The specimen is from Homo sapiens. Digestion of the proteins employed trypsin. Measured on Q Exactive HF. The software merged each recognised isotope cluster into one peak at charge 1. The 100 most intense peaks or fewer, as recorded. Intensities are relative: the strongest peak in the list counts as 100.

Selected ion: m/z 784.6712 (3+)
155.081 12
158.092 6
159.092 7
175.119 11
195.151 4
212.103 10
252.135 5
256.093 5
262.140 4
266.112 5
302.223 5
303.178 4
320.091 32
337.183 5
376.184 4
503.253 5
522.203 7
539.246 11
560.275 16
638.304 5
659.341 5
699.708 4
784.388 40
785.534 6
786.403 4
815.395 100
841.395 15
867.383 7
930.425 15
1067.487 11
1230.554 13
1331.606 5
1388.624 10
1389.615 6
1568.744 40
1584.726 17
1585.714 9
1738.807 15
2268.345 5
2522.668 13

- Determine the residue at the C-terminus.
  That is arginine (R).

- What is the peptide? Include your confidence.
  DGM(+15.99)MYGPPVGTYHDPSAQEAGR [fairly high, 95%]

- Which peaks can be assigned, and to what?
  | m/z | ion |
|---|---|
| 155.081 | int GP |
| 158.092 | y1-NH3 |
| 175.119 | y1 |
| 252.135 | int GPP |
| 256.093 | b3-CH4SO |
| 303.178 | y3 |
| 320.091 | b3 |
| 560.275 | y5 |
| 815.395 | y8 |
| 841.395 | y16++ |
| 930.425 | y9 |
| 1067.487 | y10 |
| 1230.554 | y11 |
| 1331.606 | y12 |
| 1388.624 | y13 |
| 1584.726 | y15 |
| 1738.807 | y17 |

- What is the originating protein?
  Transcription factor 20 (TCF20, Q9UGU0), residues 1141 to 1162.

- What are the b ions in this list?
  b3.

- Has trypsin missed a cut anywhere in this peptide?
  Missed cleavages: none.

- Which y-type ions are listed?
  y1, y3, y5, y8, y9, y10, y11, y12, y13, y15, y16 and y17.